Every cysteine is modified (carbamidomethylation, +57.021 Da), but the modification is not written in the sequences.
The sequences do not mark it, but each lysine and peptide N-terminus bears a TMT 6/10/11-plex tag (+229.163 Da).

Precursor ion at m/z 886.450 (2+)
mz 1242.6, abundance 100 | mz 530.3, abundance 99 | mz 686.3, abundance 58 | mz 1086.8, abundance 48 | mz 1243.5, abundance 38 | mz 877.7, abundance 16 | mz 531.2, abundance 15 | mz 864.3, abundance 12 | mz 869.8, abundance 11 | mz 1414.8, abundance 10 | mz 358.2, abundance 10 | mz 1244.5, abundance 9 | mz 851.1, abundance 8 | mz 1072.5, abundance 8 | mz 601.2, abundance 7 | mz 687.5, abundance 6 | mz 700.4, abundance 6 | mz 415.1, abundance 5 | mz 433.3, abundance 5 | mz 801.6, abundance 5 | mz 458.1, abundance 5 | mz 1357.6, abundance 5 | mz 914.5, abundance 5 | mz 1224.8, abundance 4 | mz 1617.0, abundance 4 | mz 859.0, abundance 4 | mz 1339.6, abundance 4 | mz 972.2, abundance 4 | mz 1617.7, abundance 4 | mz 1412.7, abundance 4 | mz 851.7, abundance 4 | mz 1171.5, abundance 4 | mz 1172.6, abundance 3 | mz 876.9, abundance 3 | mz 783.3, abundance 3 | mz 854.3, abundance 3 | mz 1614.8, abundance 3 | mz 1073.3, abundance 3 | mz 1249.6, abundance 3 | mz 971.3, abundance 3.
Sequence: QGN[Deamidated]AVTLGDYYQGR (prob. 99%)
Elemental formula: C74[13C]4H119N20[15N]O26; Calculated mass: 1770.8740 Da; Explained intensity: 82%; Cleavages seen: 9 of 13; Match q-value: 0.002; Protein: Lipolysis-stimulated lipoprotein receptor (LSR, Q86X29); Position in protein: 180-193; Stretches of unproven order: T6-L7, G8-D9, Q12-R14
Ion assignments:
ion	m/z
y_5	686.3
y_9	1072.5
y_10	1171.5
y_11	1242.6
y_12	1357.6
y_13	1414.8
b_1	358.2
b_2	415.1
b_3	530.3
b_4	601.2
b_5	700.4
b_7	914.5
b_9	1086.8
b_10	1249.6
b_11	1412.7
y_11-H2O	1224.8
y_12-H2O	1339.6
precursor-H2O^2	877.7
b_3 M+1	531.2
y_9 M+1	1073.3
y_11 M+1	1243.5

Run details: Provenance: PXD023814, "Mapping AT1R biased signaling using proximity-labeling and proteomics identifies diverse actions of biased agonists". Source organism: Homo sapiens. Experimental condition: material: cells (streptavidin-enriched proximity-labeled proteins); genotype: doxycycline-inducible AT1R-APEX overexpression; extract: biotin-streptavidin enrichment; method: TMT multiplexed labeling, Orbitrap. Cleavage enzyme: trypsin. Which fragmentation method? CID. Expect fragment mass errors of up to 0.5 m/z.